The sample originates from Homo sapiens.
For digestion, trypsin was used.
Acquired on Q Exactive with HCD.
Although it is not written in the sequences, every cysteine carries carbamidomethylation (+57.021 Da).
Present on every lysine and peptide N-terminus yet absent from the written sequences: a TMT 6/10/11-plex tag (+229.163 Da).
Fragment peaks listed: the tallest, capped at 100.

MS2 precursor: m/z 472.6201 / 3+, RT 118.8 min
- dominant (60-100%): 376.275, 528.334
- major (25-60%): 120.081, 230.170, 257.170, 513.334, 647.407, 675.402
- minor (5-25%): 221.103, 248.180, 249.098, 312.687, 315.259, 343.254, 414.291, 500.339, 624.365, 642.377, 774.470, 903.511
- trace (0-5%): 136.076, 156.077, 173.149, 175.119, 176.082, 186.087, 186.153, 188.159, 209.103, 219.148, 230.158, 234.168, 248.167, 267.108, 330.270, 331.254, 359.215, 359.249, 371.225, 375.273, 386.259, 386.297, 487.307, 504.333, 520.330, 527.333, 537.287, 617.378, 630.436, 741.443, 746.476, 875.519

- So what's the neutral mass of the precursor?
  1414.838 Da, where the mass equals 3 times (m/z − 1.00728).

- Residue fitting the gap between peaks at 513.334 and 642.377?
  Gap of 129.043 observed, consistent with residue mass 129.043 for glutamate (E).

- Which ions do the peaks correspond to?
  - y1+ +K, 376.275
- y2+ +H, 513.334
- y2++, 257.170
- y3+ +E, 642.377
- y4+ +V, 741.443
- y4++, 371.225
- b1+ +I, 343.254
- b2+ +A, 414.291
- b3+ +N, 528.334
- b4+ +F, 675.402
- b5+ +V, 774.470
- b6+ +E, 903.511
- y1-NH3+, 359.249
- y3-H2O+, 624.365
- y3-H2O++, 312.687
- a1+, 315.259
- a2+, 386.297
- a3+, 500.339
- a4+, 647.407
- a5+, 746.476
- a6+, 875.519
- internal AN, 186.087
- internal EH-H2O, 249.098
- internal EH, 267.108
- F immonium, 120.081
- cleaved tag, 230.170

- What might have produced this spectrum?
  IANFVEHK
Posterior probability: 99%